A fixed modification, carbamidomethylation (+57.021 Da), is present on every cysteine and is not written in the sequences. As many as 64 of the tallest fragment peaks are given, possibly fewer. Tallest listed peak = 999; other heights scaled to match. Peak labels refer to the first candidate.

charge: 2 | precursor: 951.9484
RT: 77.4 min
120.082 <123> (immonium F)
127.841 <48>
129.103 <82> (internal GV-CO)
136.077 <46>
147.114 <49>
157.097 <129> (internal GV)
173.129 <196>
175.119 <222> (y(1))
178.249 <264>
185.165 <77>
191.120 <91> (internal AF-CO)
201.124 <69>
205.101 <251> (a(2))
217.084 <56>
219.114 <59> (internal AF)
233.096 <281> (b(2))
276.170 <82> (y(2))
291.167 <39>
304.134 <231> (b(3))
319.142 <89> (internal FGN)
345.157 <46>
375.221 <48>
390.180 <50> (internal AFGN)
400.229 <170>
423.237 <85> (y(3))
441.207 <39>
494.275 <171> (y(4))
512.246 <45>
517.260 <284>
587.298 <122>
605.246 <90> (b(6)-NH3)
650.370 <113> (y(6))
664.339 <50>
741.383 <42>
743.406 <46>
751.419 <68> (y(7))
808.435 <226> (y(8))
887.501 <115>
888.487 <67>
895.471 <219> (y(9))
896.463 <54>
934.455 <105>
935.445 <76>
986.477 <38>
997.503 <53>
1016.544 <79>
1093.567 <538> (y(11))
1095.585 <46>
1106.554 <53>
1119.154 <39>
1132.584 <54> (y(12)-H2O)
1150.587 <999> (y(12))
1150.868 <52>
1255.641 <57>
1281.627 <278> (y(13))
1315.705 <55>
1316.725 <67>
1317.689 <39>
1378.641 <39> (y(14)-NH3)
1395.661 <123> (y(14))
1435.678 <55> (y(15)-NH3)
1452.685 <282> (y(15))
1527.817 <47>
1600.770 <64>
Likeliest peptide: TMAFGNMGPTSGTGVAFTR
How sure: secure
Modifications: none; Monoisotopic mass: 1901.8764 Da; Backbone bonds with an ion: 15 of 18; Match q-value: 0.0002; Order not fixed by the main ion series: T1-M2, P9-T10, G14-V15

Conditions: Sample organism: Moorella thermoacetica ATCC 39073. Proteomics of the Moorella thermoacetica-CdS photosynthetic biohybrid system, aiming to clarify electron transport, CO2 fixation and energy production. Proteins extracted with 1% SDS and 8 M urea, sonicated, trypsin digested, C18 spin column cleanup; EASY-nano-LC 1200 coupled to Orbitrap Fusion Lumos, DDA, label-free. Proteins were proteolysed with trypsin. Tandem mass spectra were obtained on Orbitrap Fusion Lumos by means of HCD fragmentation.